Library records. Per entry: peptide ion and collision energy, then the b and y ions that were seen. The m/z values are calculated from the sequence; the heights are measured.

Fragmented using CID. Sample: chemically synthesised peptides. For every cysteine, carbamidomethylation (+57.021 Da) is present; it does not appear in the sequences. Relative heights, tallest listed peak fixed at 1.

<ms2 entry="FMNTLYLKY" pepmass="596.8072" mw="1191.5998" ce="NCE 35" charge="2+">
<mass_to_charge>182.081 279.116 310.176 350.207 393.159 423.260 457.753 494.207 506.270 523.273 586.324 607.291 699.408 770.354 800.455 883.438 914.498 1011.533 1045.539</mass_to_charge>
<I>0.18 0.22 0.50 0.01 0.10 0.24 0.02 0.10 0.15 0.03 0.56 0.15 0.20 0.19 0.24 0.40 1.00 0.48 0.06</I>
<label>"y1" "b2" "y2" "y5++" "b3" "y3" "y7++" "b4" "b8++" "y8++" "y4" "b5" "y5" "b6" "y6" "b7" "y7" "b8" "y8"</label>
</ms2>

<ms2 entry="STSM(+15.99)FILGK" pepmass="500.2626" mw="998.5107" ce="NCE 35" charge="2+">
<mass_to_charge>147.113 189.087 204.134 215.655 276.119 317.218 362.707 406.223 423.154 430.302 456.747 570.223 577.371 683.307 724.406 796.391 811.438 853.412 912.486</mass_to_charge>
<I>0.02 0.21 0.35 0.01 0.01 0.42 0.01 0.64 0.04 0.12 0.14 0.04 0.17 0.16 0.13 0.24 1.00 0.05 0.01</I>
<label>"y1" "b2" "y2" "y4++" "b3" "y3" "y6++" "y7++" "b4" "y4" "y8++" "b5" "y5" "b6" "y6" "b7" "y7" "b8" "y8"</label>
</ms2>

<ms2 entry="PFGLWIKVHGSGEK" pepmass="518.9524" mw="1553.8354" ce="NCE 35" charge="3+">
<mass_to_charge>147.113 167.092 210.608 239.119 245.128 276.155 302.150 307.648 333.177 357.182 415.234 420.209 421.230 421.750 471.284 477.230 477.772 539.813 568.324 570.812 601.313 611.840 614.289 627.354 655.864 704.872 713.358 714.397 729.399 841.453 842.492 941.561 954.537 1078.620 1135.641 1140.616 1253.700 1279.695</mass_to_charge>
<I>0.01 0.01 0.01 0.01 0.08 0.01 0.06 0.04 0.01 0.07 0.06 0.01 0.05 0.05 0.05 0.13 0.13 0.03 0.01 0.14 0.06 0.01 0.12 0.06 1.00 0.12 0.13 0.12 0.56 0.05 0.05 0.01 0.02 0.01 0.01 0.01 0.01 0.01</I>
<label>"y1" "y3++" "y4++" "y5++" "b2" "y2" "b3" "y6++" "y3" "y7++" "b4" "y4" "y8++" "b7++" "b8++" "y5" "y9++" "b9++" "b10++" "y10++" "b5" "b11++" "y6" "y11++" "y12++" "b13++" "y7" "b6" "y13++" "y8" "b7" "b8" "y9" "b9" "b10" "y10" "y11" "b12"</label>
</ms2>

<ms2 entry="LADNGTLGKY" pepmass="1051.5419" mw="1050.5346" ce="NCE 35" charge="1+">
<mass_to_charge>300.155 310.176 367.198 414.198 471.220 480.282 572.267 581.329 638.351 685.352 742.373 752.394 867.421 870.468 938.458</mass_to_charge>
<I>0.01 0.01 0.10 0.03 0.04 0.23 0.13 0.10 0.16 0.23 0.13 1.00 0.44 0.65 0.08</I>
<label>"b3" "y2" "y3" "b4" "b5" "y4" "b6" "y5" "y6" "b7" "b8" "y7" "y8" "b9" "y9"</label>
</ms2>

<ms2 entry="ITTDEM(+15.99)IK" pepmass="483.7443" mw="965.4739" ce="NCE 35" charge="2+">
<mass_to_charge>147.113 215.139 260.197 268.641 316.187 326.155 376.678 407.232 427.202 431.214 536.275 560.256 651.302 707.292 752.349 820.376 853.397</mass_to_charge>
<I>0.01 0.29 0.01 0.01 0.01 0.01 0.04 0.02 0.03 0.02 0.05 0.01 0.09 0.01 1.00 0.03 0.14</I>
<label>"y1" "b2" "y2" "y4++" "b3" "y5++" "y6++" "y3" "y7++" "b4" "y4" "b5" "y5" "b6" "y6" "b7" "y7"</label>
</ms2>

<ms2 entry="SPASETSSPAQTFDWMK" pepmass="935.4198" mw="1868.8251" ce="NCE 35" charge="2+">
<mass_to_charge>278.153 343.161 464.233 472.204 562.266 573.251 579.260 649.298 660.284 726.328 747.316 764.343 827.376 843.377 844.368 891.904 915.405 955.434 1026.471 1043.464 1123.524 1144.512 1210.556 1291.580 1297.588 1398.636 1406.607 1527.678 1592.686 1614.710 1685.748 1723.727</mass_to_charge>
<I>0.01 0.03 0.10 0.07 0.01 0.10 0.11 0.01 0.07 0.12 0.11 0.01 0.24 0.06 0.02 0.07 0.04 0.05 0.05 0.09 1.00 0.04 0.43 0.05 0.33 0.27 0.10 0.06 0.03 0.06 0.02 0.02</I>
<label>"y2" "b4" "y3" "b5" "y9++" "b6" "y4" "y11++" "b7" "y5" "b8" "y13++" "y6" "y15++" "b9" "y16++" "b10" "y7" "y8" "b11" "y9" "b12" "y10" "b13" "y11" "y12" "b14" "y13" "b15" "y14" "y15" "b16"</label>
</ms2>

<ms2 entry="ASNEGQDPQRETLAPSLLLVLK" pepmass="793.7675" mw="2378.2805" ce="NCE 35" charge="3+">
<mass_to_charge>236.678 260.197 273.119 293.220 359.265 393.278 402.162 441.805 459.183 472.349 477.323 533.865 542.244 584.389 585.433 587.242 606.766 648.911 657.289 698.517 702.269 713.831 726.961 749.350 785.549 797.876 839.517 882.602 897.030 897.935 927.380 953.639 954.477 961.060 989.570 1011.019 1054.092 1060.553 1066.723 1083.481 1111.113 1154.629 1167.771 1212.524 1296.814 1313.572 1426.656 1452.915 1497.693 1678.026 1794.862</mass_to_charge>
<I>0.01 0.01 0.01 0.01 0.01 0.01 0.03 0.15 0.01 0.02 0.03 0.04 0.03 0.01 0.03 0.02 0.06 0.11 0.20 0.04 0.08 0.37 0.04 0.65 0.05 0.01 0.33 1.00 0.16 0.06 0.01 0.55 0.30 0.08 0.29 0.02 0.07 0.03 0.22 0.01 0.04 0.01 0.05 0.01 0.03 0.01 0.02 0.01 0.04 0.01 0.01</I>
<label>"y4++" "y2" "b3" "y5++" "y3" "y7++" "b4" "y8++" "b5" "y4" "y9++" "y10++" "b10++" "y11++" "y5" "b6" "b11++" "y12++" "b12++" "y6" "b7" "b13++" "y13++" "b14++" "y7" "b15++" "y15++" "y8" "y16++" "b17++" "b9" "y9" "b18++" "y17++" "y18++" "b19++" "y19++" "b20++" "y10" "b10" "y20++" "y21++" "y11" "b11" "y12" "b12" "b13" "y13" "b14" "y15" "b17"</label>
</ms2>

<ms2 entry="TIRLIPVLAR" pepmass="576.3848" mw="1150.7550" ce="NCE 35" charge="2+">
<mass_to_charge>175.119 215.139 246.156 278.184 299.208 334.726 347.734 359.240 371.240 391.268 397.268 453.810 458.309 469.319 484.324 489.329 525.861 555.361 597.408 668.445 694.461 781.529 793.529 906.614 937.631 977.651 1050.715</mass_to_charge>
<I>0.15 0.06 0.03 0.01 0.01 0.01 0.05 0.03 0.20 0.01 0.03 0.03 0.02 0.19 0.08 0.02 0.11 1.00 0.24 0.37 0.01 0.67 0.35 0.30 0.01 0.43 0.01</I>
<label>"y1" "b2" "y2" "y5++" "b5++" "y6++" "b6++" "y3" "b3" "y7++" "b7++" "b8++" "y4" "y8++" "b4" "b9++" "y9++" "y5" "b5" "y6" "b6" "y7" "b7" "b8" "y8" "b9" "y9"</label>
</ms2>

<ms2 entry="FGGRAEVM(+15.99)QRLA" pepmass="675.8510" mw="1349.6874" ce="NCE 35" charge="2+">
<mass_to_charge>203.139 205.097 262.119 359.188 359.240 367.205 418.220 467.245 487.299 489.257 545.295 573.806 574.785 602.317 618.299 631.327 634.334 717.368 733.403 862.445 864.403 933.482 992.462 1089.583 1146.605 1148.563 1203.626</mass_to_charge>
<I>0.02 0.02 0.02 0.08 0.08 0.04 0.18 0.04 0.16 0.08 0.14 0.10 0.80 0.13 0.83 1.00 0.29 0.20 0.38 0.09 0.15 0.25 0.07 0.02 0.01 0.01 0.01</I>
<label>"y2" "b2" "b3" "b7++" "y3" "y6++" "b4" "y8++" "y4" "b5" "y9++" "y10++" "b10++" "y11++" "b6" "b11++" "y5" "b7" "y6" "y7" "b8" "y8" "b9" "y9" "y10" "b10" "y11"</label>
</ms2>

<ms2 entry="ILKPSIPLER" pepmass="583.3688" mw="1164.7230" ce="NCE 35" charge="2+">
<mass_to_charge>175.119 227.175 270.181 304.162 314.195 355.270 375.250 406.237 417.246 452.323 470.285 496.313 514.298 526.827 539.355 627.382 652.439 714.414 749.492 811.467 862.576 939.562 991.619 1052.646</mass_to_charge>
<I>0.01 0.02 0.01 0.01 0.01 0.02 0.01 0.02 0.01 0.01 0.45 0.01 0.06 0.12 0.02 0.01 0.03 0.02 0.01 1.00 0.01 0.05 0.01 0.01</I>
<label>"y1" "b2" "b5++" "y2" "y5++" "b3" "b7++" "y7++" "y3" "b4" "y8++" "b9++" "y4" "y9++" "b5" "y5" "b6" "y6" "b7" "y7" "b8" "y8" "b9" "y9"</label>
</ms2>

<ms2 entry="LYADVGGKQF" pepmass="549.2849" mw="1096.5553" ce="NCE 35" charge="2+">
<mass_to_charge>166.086 277.155 294.145 318.179 348.192 402.716 411.211 422.240 463.219 466.745 479.261 492.743 536.283 562.287 619.309 635.351 676.330 750.378 804.425 821.415 932.484 984.479</mass_to_charge>
<I>0.10 0.54 0.10 0.01 0.14 0.04 0.12 0.06 0.27 0.41 0.19 0.05 0.95 0.34 0.13 0.32 0.05 0.31 0.43 1.00 0.50 0.04</I>
<label>"y1" "b2" "y2" "y6++" "b3" "b8++" "y8++" "y3" "b4" "b9++" "y4" "y9++" "y5" "b5" "b6" "y6" "b7" "y7" "b8" "y8" "b9" "y9"</label>
</ms2>